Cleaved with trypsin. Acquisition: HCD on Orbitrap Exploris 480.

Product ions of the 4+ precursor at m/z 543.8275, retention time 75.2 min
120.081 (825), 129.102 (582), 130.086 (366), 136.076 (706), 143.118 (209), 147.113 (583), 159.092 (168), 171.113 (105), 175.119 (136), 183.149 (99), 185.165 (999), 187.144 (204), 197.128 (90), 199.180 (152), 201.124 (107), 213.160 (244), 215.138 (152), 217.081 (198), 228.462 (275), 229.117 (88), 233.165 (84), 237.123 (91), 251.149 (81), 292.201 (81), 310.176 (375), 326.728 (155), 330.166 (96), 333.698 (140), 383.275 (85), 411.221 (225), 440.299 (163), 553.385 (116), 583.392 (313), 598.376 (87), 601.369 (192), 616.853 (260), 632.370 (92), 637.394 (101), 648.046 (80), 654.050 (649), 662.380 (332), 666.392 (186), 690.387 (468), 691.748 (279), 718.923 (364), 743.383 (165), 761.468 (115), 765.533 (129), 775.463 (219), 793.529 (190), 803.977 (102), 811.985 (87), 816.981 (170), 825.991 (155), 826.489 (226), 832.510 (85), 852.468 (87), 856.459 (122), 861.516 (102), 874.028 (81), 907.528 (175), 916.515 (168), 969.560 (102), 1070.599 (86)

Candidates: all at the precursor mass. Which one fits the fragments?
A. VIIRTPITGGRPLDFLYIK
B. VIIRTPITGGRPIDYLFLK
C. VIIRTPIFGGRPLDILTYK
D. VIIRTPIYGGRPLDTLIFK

Pick C, VIIRTPIFGGRPLDILTYK. The b and y ions that match come to 8 for A, 8 for B, 12 for C and 8 for D.

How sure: 0.99
Marked peaks: y1 147.113, y2 310.176, y3 411.221, y5 637.394, y11++ 616.853, y12++ 690.387, y17+++ 654.050, y18+++ 691.748, b2 213.160, b5 583.392, b5++ 292.201, b7 793.529, y1-H2O 129.102, y1-NH3 130.086, b4-NH3++ 233.165, a2 185.165, a7 765.533, internal LT-CO 187.144, internal LT-H2O 197.128, internal LD-CO 201.124, internal LT 215.138, internal LD 229.117, internal IIR 383.275, immonium F 120.081, immonium Y 136.076